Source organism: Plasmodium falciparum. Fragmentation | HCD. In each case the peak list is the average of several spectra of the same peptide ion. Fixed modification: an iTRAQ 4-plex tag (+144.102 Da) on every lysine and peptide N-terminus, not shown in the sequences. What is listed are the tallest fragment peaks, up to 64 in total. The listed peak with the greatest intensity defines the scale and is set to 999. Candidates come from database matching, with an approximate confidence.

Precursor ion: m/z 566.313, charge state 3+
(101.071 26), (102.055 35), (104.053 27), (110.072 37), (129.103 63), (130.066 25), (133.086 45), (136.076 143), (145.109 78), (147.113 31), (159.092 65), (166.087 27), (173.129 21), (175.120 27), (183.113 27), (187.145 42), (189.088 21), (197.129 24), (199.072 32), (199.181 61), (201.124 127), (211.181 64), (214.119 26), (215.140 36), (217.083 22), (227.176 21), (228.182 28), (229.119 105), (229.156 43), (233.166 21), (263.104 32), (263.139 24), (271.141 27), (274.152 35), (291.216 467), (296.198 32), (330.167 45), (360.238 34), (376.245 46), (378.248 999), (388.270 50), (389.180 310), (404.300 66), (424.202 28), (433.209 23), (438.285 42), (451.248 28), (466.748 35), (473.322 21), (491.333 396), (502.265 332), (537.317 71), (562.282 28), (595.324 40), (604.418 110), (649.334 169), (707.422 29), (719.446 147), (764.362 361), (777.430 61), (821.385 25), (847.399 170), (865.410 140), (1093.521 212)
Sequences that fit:
1. EDIFDTLDLISK (prob. 99%)
Theoretical neutral mass: 1695.9175 Da | Explained intensity: 77% | Backbone bonds with an ion: 11 of 11 | Order taken from the database: none
Fragment annotation: y1 = 291.22, y2 = 378.25, y3 = 491.33, y4 = 604.42, y5 = 719.45, b1 = 274.15, b2 = 389.18, b3 = 502.27, b4 = 649.33, b5 = 764.36, b6 = 865.41, b8 = 1093.52, y2-H2O = 360.24, y3-H2O = 473.32, b6-H2O = 847.40, internal IS-CO = 173.13, internal IS-H2O = 183.11, internal TL-CO = 187.15, internal DT-CO = 189.09, internal TL-H2O = 197.13, internal DT-H2O = 199.07, internal LI-CO = 199.18, internal IS = 201.12, internal TL = 215.14, internal DT = 217.08, internal LI = 227.18, internal DI = 229.12, internal FD = 263.10, internal DTL = 330.17, immonium E = 102.06, intact tag = 145.11